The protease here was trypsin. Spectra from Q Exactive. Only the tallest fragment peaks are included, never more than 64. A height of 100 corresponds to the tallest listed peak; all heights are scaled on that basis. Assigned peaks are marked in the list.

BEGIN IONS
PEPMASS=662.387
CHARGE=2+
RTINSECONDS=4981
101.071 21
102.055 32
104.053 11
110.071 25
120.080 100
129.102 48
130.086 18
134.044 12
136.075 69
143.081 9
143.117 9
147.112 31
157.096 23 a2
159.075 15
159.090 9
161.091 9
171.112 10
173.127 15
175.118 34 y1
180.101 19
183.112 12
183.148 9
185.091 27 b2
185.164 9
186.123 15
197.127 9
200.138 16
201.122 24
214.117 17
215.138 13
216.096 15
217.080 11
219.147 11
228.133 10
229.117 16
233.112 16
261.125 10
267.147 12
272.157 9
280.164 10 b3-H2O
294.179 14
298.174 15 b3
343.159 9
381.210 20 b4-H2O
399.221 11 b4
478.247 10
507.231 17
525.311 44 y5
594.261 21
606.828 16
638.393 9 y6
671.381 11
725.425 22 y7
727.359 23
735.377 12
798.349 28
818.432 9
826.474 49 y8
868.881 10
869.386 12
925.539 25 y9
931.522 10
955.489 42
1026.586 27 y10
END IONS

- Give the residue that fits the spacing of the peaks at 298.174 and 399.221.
  The gap amounts to 101.047; the matching residue is threonine (T) at residue mass 101.048.

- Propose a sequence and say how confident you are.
  SPLTVTSLPPGVR (confidence 99%)